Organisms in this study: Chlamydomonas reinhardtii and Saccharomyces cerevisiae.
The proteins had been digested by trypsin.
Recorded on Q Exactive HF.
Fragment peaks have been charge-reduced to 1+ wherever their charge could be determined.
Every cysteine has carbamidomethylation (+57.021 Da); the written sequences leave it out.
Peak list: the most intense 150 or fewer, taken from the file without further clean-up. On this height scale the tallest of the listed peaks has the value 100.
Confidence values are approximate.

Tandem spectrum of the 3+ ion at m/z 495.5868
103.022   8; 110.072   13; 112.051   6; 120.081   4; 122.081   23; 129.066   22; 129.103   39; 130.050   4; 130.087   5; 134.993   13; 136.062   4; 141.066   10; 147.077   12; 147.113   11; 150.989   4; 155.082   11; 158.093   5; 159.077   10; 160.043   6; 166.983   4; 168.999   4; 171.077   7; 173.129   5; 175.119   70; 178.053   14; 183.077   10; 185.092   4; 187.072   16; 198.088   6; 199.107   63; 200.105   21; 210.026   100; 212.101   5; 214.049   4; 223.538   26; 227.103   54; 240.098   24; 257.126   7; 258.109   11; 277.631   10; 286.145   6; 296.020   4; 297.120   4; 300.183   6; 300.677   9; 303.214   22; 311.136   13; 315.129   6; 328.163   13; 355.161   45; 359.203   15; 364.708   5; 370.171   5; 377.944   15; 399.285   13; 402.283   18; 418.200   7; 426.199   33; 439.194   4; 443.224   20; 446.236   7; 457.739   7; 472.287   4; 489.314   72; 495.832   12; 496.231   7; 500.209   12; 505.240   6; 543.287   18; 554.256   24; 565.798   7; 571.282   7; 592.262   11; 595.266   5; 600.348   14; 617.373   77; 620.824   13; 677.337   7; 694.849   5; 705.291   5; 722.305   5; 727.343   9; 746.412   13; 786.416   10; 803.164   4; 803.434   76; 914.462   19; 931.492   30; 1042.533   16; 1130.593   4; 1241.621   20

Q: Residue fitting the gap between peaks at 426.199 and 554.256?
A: A residue mass of 128.059, that of glutamine (Q), matches the observed gap of 128.057.

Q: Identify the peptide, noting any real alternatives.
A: PEQAQQGEQSVKR
Confidence: 99%

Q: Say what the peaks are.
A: 617.373 y5; 803.434 y7; 489.314 y4; 175.119 y1; 199.107 a2; 227.103 b2; 355.161 b3; 426.199 b4; 931.492 y8; 554.256 b5; 240.098 internal EQ-H2O; 303.214 y2; 200.105 internal QA; 1241.621 y11-NH3; 914.462 y8-NH3; 402.283 y3; 1042.533 y9-NH3; 187.072 internal GE; 600.348 y5-NH3; 620.824 y11-H2O^2; 746.412 y6; 328.163 internal QAQ; 258.109 internal EQ; 786.416 y7-NH3; 159.077 internal GE-CO; 300.677 y5-NH3^2; 257.126 internal QQ; 457.739 y8-NH3^2; 565.798 y10^2; 315.129 internal QGE; 300.183 y5-H2O^2; 158.093 y1-NH3; 364.708 y6-H2O^2; 722.305 b7-NH3; 1130.593 y10; 297.120 internal QGE-H2O; 472.287 y4-NH3

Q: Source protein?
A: Activator of stress genes 1 (ASG1, P40467, Saccharomyces cerevisiae), residues 2 to 14.